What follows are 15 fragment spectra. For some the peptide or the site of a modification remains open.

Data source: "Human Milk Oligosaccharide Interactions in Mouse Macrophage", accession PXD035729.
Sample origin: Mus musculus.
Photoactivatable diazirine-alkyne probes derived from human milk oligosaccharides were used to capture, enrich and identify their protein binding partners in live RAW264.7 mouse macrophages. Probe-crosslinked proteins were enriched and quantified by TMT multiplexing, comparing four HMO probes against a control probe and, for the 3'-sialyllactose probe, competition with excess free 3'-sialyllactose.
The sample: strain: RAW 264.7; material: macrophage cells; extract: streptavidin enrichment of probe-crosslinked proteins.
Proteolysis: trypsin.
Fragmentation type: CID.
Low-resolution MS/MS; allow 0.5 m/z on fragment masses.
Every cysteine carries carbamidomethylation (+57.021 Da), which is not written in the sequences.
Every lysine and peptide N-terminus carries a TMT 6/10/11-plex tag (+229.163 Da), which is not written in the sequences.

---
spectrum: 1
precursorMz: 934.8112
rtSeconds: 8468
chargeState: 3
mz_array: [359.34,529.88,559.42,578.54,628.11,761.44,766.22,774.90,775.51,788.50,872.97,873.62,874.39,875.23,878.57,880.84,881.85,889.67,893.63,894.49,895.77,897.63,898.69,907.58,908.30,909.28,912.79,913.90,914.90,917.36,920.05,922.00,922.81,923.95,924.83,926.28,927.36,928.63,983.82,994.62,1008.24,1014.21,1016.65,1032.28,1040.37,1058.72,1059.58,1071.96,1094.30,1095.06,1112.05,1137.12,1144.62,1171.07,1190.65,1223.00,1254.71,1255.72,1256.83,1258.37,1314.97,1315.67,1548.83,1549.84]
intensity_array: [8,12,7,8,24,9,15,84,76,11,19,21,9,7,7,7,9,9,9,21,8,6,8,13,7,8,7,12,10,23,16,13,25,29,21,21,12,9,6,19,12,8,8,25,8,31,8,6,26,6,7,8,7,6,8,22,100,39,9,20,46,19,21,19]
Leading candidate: ESGPVLDMPVPSSFNDITQEAALR, fairly high, 90%
Molecular formula: C119[13C]4H197N30[15N]O41S; Monoisotopic mass: 2801.4108 Da; Share of listed intensity explained: 42%; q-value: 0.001
Peak assignments: 1254.71 is b10+ | 774.90 is y14++ | 1314.97 is b23++ | 1255.72 is b10+ 13C | 1058.72 is b18++ or b8+ | 628.11 is b10++ | 1223.00 is y23++ or b21++ | 1548.83 is y14+ | 1258.37 is b22++ | 872.97 is y16++ | 1549.84 is y14+ 13C | 1008.24 is b17++ | 788.50 is y7+ | 578.54 is b9++ | 1016.65 is y9+ | 559.42 is y5+

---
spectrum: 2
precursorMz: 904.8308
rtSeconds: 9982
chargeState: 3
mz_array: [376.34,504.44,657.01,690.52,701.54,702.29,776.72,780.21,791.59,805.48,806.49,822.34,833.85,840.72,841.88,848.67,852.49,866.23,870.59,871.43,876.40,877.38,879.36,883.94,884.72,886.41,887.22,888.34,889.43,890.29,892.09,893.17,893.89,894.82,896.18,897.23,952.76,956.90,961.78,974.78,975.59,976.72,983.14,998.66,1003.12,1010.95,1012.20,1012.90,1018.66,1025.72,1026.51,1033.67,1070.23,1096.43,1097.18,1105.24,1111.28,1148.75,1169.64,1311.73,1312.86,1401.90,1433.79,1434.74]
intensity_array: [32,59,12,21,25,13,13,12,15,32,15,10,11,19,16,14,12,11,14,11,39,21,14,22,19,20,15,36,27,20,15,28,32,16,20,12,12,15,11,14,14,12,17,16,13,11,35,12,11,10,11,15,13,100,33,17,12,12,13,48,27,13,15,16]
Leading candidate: VQSFGGVPFYPGITLETWQK, fairly high, 90%
Molecular formula: C124[13C]8H196N26[15N]2O33; Monoisotopic mass: 2711.4729 Da; Share of listed intensity explained: 43%; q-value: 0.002
Peak assignments: 1096.43 is b18-H2O++ | 504.44 is y2+ | 1311.73 is b10+ | 888.34 is b15-H2O++ | 376.34 is y1+ | 805.48 is b6+ | 1312.86 is b10+ 13C | 701.54 is y10++ | 690.52 is y3+ | 896.18 is y13-H2O++ | 840.72 is b14++ | 1105.24 is b18++ | 983.14 is y15++ | 1033.67 is y6+ | 806.49 is b6+ 13C | 791.59 is y4+ | 1401.90 is y10+ | 952.76 is b16-H2O++ | 1148.75 is b9+ | 961.78 is b16++

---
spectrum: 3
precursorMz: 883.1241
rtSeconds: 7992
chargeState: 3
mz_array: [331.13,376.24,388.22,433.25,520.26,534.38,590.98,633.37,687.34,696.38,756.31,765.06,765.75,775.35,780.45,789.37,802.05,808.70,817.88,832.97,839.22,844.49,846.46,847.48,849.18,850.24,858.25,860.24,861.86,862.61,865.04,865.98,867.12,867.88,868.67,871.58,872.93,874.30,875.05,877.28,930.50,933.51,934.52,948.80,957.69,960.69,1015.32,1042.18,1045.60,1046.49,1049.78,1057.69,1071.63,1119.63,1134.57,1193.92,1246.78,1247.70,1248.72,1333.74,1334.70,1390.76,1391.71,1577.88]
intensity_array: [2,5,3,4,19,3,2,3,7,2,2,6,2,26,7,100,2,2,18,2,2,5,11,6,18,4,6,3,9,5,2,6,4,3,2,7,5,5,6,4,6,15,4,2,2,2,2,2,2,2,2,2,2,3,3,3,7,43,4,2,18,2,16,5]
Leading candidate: LLASPDASTLENSWSPDEEK, low, 60%
Peak assignments: 849.18 is b14-H2O++ | 933.51 is y6+ | 846.46 is y5+ | 847.48 is y5+ 13C | 765.06 is b13++ | 376.24 is y1+ | 934.52 is y6+ 13C | 877.28 is parent-H2O+++ | 1119.63 is y7+ | 590.98 is b10-H2O++

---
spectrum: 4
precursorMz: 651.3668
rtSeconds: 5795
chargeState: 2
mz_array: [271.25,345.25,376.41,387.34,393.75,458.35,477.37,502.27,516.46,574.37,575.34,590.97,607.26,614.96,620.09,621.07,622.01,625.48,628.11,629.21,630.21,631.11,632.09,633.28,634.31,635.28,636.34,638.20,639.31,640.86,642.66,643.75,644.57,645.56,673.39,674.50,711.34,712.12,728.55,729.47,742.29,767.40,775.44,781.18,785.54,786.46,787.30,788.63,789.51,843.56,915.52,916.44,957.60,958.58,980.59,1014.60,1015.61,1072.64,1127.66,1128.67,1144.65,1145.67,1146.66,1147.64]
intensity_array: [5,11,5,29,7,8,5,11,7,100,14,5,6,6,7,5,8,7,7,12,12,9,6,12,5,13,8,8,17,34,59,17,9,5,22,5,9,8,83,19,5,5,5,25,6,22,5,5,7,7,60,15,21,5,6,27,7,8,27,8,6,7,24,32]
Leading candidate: DNDVIEVLR, high, 99%
Molecular formula: C53[13C]4H97N14[15N]O19; Monoisotopic mass: 1300.7190 Da; Share of listed intensity explained: 57%; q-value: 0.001
Peak assignments: 574.37 is b3+ | 728.55 is y6+ | 915.52 is b6+ | 642.66 is parent-H2O++ | 387.34 is y3+ | 1127.66 is b8+ | 1014.60 is b7+ | 786.46 is b5+ | 673.39 is b4+ | 957.60 is y8+ | 729.47 is y6+ 13C | 916.44 is b6+ 13C | 575.34 is b3+ 13C | 345.25 is b1+ | 1128.67 is b8+ 13C | 843.56 is y7+ | 516.46 is y4+ | 1015.61 is b7+ 13C | 674.50 is b4+ 13C | 787.30 is b5+ 13C | 958.58 is y8+ 13C | 271.25 is y2-NH3+

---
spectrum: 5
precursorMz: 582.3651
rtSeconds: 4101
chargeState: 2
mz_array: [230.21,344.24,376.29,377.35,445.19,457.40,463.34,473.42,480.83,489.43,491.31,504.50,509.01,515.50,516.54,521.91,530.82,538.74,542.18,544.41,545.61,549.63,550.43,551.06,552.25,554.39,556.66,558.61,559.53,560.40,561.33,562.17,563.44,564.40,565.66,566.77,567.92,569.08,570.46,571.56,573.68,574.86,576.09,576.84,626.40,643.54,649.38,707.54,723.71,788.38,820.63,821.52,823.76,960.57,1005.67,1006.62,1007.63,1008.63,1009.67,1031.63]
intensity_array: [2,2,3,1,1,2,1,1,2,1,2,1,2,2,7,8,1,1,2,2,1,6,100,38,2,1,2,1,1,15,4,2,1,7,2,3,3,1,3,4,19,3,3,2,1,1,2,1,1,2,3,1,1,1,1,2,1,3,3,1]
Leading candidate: GASVMLK, medium, 65%
Peak assignments: 573.68 is parent-H2O++ | 376.29 is y1+ | 377.35 is y1+ 13C

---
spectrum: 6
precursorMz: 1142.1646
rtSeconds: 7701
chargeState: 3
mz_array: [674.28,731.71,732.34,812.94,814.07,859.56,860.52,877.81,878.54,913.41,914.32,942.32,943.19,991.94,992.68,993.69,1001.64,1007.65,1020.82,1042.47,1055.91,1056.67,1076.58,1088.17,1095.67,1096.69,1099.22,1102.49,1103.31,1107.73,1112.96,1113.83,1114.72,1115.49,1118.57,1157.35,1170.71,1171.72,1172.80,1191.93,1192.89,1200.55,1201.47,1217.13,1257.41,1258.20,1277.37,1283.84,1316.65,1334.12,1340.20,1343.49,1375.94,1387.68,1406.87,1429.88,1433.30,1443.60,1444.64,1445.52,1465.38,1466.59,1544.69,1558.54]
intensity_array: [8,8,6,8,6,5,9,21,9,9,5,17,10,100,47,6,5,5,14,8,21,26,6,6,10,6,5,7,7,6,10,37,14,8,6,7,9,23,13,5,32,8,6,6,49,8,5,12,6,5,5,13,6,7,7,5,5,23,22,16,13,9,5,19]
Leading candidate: EDMAALEKDYEEVGADSAEGDDEGEEY, fairly high, 90%
Molecular formula: C137[13C]8H216N30[15N]2O61S; Monoisotopic mass: 3423.4713 Da; Share of listed intensity explained: 33%; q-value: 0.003
Peak assignments: 991.94 is b13++ | 1443.60 is y14+ | 1444.64 is y14+ 13C | 1055.91 is b15++ | 877.81 is b11++ | 942.32 is b12++ | 1112.96 is b16++ | 913.41 is y8+ | 860.52 is b6+ | 731.71 is b9++ | 812.94 is b10++ | 1200.55 is y11+ | 1042.47 is y9+ | 1201.47 is y11+ 13C | 914.32 is y8+ 13C

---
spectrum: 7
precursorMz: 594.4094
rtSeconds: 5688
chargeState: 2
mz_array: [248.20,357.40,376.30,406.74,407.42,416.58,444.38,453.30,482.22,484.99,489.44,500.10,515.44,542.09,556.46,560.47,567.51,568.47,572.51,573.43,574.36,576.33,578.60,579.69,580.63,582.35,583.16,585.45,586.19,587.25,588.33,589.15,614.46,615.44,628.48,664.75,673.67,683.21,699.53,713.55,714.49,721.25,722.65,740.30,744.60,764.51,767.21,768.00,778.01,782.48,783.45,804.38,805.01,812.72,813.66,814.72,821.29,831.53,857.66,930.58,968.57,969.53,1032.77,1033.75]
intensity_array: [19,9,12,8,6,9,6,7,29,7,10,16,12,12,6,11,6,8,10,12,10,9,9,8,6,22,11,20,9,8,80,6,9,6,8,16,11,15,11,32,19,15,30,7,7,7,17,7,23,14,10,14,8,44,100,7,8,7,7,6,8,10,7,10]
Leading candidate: TLALAIK, fairly high, 90%
Molecular formula: C50[13C]8H104N10[15N]2O13; Monoisotopic mass: 1186.8055 Da; Share of listed intensity explained: 17%; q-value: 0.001
Peak assignments: 812.72 is b6+ | 585.45 is parent-H2O++ | 515.44 is b3+ | 376.30 is y1+ | 673.67 is y4+ | 699.53 is b5+ | 560.47 is y3+ | 489.44 is y2+ | 628.48 is b4+ | 744.60 is y5+ | 857.66 is y6+ | 444.38 is b2+

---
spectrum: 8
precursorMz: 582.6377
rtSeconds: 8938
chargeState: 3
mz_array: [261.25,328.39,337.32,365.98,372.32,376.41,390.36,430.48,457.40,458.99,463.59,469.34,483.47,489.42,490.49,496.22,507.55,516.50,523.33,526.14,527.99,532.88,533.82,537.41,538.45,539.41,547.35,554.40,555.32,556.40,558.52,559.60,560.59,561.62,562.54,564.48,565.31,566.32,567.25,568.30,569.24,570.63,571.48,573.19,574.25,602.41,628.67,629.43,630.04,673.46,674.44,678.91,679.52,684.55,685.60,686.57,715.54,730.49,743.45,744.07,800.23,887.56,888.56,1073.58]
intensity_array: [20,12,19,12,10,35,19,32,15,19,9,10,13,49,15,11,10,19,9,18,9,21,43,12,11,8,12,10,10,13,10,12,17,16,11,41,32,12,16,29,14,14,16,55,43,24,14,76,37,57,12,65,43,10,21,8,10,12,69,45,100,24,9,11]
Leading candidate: AGDTVGEGDLLVELE, fairly high, 90%
Molecular formula: C72[13C]4H125N16[15N]O29; Monoisotopic mass: 1744.8934 Da; Share of listed intensity explained: 48%; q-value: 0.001
Peak assignments: 800.23 is b14++ | 629.43 is b11++ | 743.45 is b13++ | 678.91 is b12++ | 673.46 is b5+ | 573.19 is b10++ | 489.42 is y4+ | 430.48 is b7++ | 602.41 is y5+ | 887.56 is y8+ | 261.25 is y2+ | 390.36 is y3+ | 458.99 is b8++ | 516.50 is b9++ | 490.49 is y4+ 13C | 556.40 is b4-H2O+ | 674.44 is b5+ 13C | 730.49 is b6+ | 1073.58 is y10+ | 715.54 is y6+ | 888.56 is y8+ 13C

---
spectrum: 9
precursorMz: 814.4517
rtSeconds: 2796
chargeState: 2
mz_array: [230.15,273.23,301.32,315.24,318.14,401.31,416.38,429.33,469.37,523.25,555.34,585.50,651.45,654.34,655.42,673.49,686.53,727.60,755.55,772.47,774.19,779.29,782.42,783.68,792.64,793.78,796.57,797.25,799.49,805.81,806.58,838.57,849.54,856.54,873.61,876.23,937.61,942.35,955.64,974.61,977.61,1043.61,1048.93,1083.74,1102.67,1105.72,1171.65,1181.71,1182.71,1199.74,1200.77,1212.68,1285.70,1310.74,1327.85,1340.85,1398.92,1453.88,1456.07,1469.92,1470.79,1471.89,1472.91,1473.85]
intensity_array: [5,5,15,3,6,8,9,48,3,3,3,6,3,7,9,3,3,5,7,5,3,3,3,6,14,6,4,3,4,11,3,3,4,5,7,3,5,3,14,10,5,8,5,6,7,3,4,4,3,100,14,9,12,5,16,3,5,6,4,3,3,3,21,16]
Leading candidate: AQPGATTVQEQLR, high, 99%
Molecular formula: C66[13C]4H119N20[15N]O23; Monoisotopic mass: 1626.8892 Da; Share of listed intensity explained: 63%; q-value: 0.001
Peak assignments: 1199.74 is y11+ | 429.33 is b2+ | 1327.85 is y12+ | 301.32 is b1+ | 955.64 is b8+ | 1200.77 is y11+ 13C | 805.81 is parent-H2O++ | 974.61 is y8+ | 655.42 is y5-H2O+ or y12-H2O++ | 416.38 is y3+ | 1212.68 is b10+ | 401.31 is a2+ | 873.61 is y7+ | 1102.67 is y10+ | 654.34 is b5+ | 1083.74 is b9+ | 1453.88 is b12+ | 937.61 is b8-H2O+ | 273.23 is a1+ | 772.47 is y6+ | 1310.74 is y12-NH3+ | 1181.71 is y11-H2O+ | 673.49 is y5+ | 838.57 is b7-H2O+ | 1340.85 is b11+ | 555.34 is a4+

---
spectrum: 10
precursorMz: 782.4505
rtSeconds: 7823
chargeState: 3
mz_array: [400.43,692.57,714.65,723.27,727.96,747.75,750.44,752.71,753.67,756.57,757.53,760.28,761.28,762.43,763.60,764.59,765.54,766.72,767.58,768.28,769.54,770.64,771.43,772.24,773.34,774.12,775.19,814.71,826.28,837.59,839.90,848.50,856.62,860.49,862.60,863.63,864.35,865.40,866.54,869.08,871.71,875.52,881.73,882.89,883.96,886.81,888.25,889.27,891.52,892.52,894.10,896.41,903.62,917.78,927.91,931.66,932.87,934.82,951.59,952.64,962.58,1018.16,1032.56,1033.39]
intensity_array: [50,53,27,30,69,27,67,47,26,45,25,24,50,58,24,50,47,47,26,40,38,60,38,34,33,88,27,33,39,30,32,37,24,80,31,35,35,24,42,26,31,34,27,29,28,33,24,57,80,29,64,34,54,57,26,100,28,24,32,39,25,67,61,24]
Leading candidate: KVIPETEQAGVLNWFR, fairly high, 90%
Molecular formula: C103[13C]8H175N25[15N]2O28; Monoisotopic mass: 2344.3309 Da; Share of listed intensity explained: 18%; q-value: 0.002
Peak assignments: 774.12 is y13++ | 891.52 is y7+ | 727.96 is b9++ | 692.57 is b8++ | 400.43 is b3++ | 756.57 is b10++ | 862.60 is b12++ | 892.52 is y7+ 13C | 962.58 is y8+

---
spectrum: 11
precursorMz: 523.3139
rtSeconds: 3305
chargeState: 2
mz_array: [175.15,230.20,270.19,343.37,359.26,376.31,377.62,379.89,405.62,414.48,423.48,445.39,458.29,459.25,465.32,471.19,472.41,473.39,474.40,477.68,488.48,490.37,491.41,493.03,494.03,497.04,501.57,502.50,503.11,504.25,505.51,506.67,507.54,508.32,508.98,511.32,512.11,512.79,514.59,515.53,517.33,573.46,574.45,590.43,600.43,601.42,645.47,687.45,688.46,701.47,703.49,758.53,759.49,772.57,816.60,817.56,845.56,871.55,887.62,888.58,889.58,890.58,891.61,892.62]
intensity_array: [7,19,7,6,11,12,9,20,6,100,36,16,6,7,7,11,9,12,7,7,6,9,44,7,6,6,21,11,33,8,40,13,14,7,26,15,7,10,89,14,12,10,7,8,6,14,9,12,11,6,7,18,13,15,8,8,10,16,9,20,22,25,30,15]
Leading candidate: not identified

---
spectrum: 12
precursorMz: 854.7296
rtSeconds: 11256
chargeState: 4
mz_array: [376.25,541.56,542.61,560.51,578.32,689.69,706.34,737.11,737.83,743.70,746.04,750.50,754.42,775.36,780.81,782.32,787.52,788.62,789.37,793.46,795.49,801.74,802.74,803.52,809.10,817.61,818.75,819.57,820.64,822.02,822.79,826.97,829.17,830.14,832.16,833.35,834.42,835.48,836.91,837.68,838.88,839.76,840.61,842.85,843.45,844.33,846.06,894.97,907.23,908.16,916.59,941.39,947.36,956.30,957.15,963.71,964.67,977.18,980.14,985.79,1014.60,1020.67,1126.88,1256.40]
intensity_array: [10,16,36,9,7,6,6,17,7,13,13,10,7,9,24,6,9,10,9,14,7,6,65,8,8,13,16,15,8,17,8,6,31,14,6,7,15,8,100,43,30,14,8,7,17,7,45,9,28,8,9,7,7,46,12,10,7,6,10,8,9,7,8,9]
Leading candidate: GGCEAIVDTGTSLLVGPVEEVKELQK, fairly high, 90%
Molecular formula: C141[13C]12H258N33[15N]3O48S; Monoisotopic mass: 3414.8889 Da; Share of listed intensity explained: 21%; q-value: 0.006
Peak assignments: 802.74 is b14++ | 829.17 is y10++ | 907.23 is y12++ | 834.42 is y19+++ | 793.46 is b14-H2O++ | 746.04 is b13++ | 963.71 is y13++ | 376.25 is y1+ | 916.59 is b7+ | 842.85 is b15-H2O++

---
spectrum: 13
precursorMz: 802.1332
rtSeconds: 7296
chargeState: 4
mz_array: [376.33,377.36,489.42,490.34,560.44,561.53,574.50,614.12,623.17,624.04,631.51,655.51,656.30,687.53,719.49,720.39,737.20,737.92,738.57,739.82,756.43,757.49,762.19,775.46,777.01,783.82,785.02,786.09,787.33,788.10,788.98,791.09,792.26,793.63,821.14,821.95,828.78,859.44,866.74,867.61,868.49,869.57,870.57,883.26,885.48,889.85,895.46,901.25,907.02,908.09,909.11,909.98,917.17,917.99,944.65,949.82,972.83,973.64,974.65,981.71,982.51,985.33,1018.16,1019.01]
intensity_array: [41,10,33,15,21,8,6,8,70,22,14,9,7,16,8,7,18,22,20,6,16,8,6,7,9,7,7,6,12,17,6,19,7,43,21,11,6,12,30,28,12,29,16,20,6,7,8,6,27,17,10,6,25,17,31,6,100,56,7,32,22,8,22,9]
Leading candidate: MTEQPMMCAYCVTEPSAGSDVAAIK, fairly high, 90%
Molecular formula: C129[13C]8H223N31[15N]2O44S5; Monoisotopic mass: 3204.5039 Da; Share of listed intensity explained: 31%; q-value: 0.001
Peak assignments: 623.17 is y11++ | 376.33 is y1+ | 489.42 is y2+ | 981.71 is b14++ | 866.74 is b12++ | 917.17 is b13++ | 737.92 is y13++ | 560.44 is y3+ | 687.53 is y12++ | 490.34 is y2+ 13C | 631.51 is y4+ | 787.33 is y14++ | 377.36 is y1+ 13C | 561.53 is y3+ 13C | 719.49 is b4+

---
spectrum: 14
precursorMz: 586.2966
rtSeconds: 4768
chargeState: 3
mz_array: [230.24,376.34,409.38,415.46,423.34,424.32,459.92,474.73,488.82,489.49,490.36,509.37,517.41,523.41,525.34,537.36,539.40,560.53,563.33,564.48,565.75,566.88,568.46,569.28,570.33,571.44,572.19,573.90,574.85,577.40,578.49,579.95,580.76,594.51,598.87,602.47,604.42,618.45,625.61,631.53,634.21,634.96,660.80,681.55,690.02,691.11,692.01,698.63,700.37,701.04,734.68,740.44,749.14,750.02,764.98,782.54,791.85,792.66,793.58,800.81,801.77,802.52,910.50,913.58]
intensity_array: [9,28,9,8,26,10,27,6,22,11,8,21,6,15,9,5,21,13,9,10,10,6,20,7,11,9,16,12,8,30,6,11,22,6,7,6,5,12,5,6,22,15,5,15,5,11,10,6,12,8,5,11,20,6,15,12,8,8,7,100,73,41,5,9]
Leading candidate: M(+15.99)GVQSVAVYSEADR, fairly high, 90%
Molecular formula: C71[13C]4H122N19[15N]O26S; Monoisotopic mass: 1755.8664 Da; Share of listed intensity explained: 14%; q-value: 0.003
Peak assignments: 577.40 is y5+ | 459.92 is b7++ | 509.37 is b8++ | 691.11 is y13++ | 740.44 is y6+ | 791.85 is b13++ | 578.49 is y5+ 13C | 690.02 is b11-H2O++ | 910.50 is y8+

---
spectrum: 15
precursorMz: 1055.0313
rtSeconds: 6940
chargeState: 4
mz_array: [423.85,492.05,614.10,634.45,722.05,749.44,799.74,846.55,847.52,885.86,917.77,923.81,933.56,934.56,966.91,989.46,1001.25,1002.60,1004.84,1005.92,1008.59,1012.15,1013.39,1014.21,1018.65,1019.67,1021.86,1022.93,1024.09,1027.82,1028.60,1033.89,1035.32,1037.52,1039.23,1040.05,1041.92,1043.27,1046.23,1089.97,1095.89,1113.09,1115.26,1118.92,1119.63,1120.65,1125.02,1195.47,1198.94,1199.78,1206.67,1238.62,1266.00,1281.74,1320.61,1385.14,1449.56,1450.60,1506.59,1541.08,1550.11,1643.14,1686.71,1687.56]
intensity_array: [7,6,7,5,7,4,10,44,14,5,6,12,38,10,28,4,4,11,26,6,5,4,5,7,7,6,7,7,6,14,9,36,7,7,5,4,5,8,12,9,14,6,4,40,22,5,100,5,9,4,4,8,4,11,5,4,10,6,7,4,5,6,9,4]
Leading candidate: RPAGQQDEDTDKLLASPDASTLENSWSPDEEK, high, 99%
Molecular formula: C171[13C]12H289N44[15N]3O66; Monoisotopic mass: 4216.1016 Da; Share of listed intensity explained: 65%; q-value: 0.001
Peak assignments: 1125.02 is b27+++ | 846.55 is y5+ | 933.56 is y6+ | 1033.89 is b25+++ | 966.91 is b23+++ | 1004.84 is b24+++ or b14-H2O++ | 1119.63 is y7+ | 1095.89 is b26+++ | 847.52 is y5+ 13C | 923.81 is b22+++ | 1281.74 is b31+++ | 934.56 is y6+ 13C | 1449.56 is b23++ or y10+ | 799.74 is b18+++ | 1686.71 is b27++ | 1198.94 is b18++ | 423.85 is y5++ | 722.05 is b11++ | 1506.59 is b24++ | 614.10 is b9++ | 1643.14 is b26++ | 492.05 is b7++ | 1120.65 is y7+ 13C | 1320.61 is y9+ | 634.45 is y3+ | 1008.59 is y16-H2O++ | 1550.11 is b25++ | 749.44 is y4+ | 1206.67 is y8+